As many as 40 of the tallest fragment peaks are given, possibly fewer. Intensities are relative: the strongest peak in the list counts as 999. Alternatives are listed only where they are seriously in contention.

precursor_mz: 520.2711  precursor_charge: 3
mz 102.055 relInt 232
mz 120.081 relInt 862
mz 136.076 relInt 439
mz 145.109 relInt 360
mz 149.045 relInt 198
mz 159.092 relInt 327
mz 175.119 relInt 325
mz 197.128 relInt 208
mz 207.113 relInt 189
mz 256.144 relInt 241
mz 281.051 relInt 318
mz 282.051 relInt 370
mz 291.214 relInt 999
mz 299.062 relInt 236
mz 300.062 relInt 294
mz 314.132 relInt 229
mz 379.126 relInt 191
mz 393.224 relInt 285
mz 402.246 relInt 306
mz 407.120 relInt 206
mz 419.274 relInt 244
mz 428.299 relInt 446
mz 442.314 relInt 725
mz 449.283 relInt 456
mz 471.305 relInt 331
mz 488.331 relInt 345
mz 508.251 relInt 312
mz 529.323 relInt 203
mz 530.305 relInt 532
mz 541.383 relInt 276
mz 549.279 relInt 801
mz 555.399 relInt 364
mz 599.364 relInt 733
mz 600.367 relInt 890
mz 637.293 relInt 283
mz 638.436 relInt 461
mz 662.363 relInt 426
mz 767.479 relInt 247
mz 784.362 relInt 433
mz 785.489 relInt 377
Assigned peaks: E immonium = 102.055, F immonium = 120.081, whole tag = 145.109, y1 = 175.119, y3 = 393.224, y4 = 508.251, b3 = 549.279, y5 = 637.293, b4 = 662.363, y6 = 784.362
Likeliest peptide: [+144.1021]-FQELIFEDFAR
Probability: 99%
Elemental formula: C71[13C]3H107N16[15N]O20
Matched intensity: 28%
Bond coverage: 7 of 10
Protein match: Protein Niban 2 (Niban2, Q8R1F1)
Taxon: Mus musculus
Measured neutral mass: 1557.791 Da
Stretches of unproven order: F1-E3, F9-A10

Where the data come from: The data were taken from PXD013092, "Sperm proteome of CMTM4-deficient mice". The sample derives from Mus musculus. Sample details: material: sperm; itraq mix: Cmtm4 knockout and wild type. Digested with trypsin. Instrument: Q Exactive.